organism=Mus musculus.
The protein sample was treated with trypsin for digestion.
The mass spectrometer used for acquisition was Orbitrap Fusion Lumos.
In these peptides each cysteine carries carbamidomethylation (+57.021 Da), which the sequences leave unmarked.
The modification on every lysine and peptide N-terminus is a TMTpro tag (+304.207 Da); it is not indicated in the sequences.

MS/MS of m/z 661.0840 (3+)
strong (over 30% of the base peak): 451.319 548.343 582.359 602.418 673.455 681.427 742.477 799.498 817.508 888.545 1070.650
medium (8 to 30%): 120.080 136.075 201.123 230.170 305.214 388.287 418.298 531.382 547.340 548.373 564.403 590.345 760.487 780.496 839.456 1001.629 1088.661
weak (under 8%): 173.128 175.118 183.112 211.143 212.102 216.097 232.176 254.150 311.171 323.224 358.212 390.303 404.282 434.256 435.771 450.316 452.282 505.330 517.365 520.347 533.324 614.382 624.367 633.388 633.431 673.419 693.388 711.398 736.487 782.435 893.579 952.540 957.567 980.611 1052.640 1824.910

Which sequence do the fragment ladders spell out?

The neutral mass calculated from the precursor m/z 661.0840 and charge 3+ is 1980.230 Da.

y series, C-terminal residue first, counted from water plus a proton (19.018):
y1 451.319: +432.301 = K(+304.21)
y2 582.359: +131.040 = M
y3 681.427: +99.068 = V
y4 780.496: +99.069 = V
y5 893.579: +113.083 = L/I
y6 980.611: +87.032 = S
Going from the last y ion to the whole peptide (MH+): 1000.63 = unidentified residues

In the b series, reading runs from the N-terminus and begins at a proton (1.007):
b1 418.298: +417.291 = L/I with the terminal +304.21
b2 531.382: +113.084 = L/I
b3 602.418: +71.036 = A
b4 673.455: +71.037 = A
b5 760.487: +87.032 = S
b6 817.508: +57.021 = G
b7 888.545: +71.037 = A
b8 1001.629: +113.084 = L/I
b9 1088.661: +87.032 = S

Answer: the peptide is ILAASGALSLVVMK, with calculated mass 1980.230 Da. These steps cannot tell L from I.

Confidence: firm
Ion assignments: 799.50 b6-H2O; 888.55 b7; 451.32 y1; 582.36 y2; 1070.65 b9-H2O; 681.43 y3; 817.51 b6; 602.42 b3; 673.46 b4; 742.48 b5-H2O; 418.30 b1; 780.50 y4; 760.49 b5; 305.21 whole tag; 1088.66 b9; 531.38 b2; 1001.63 b8; 201.12 internal LS; 390.30 a1; 183.11 internal LS-H2O; 980.61 y6; 893.58 y5; 216.10 internal ASG; 173.13 internal LS-CO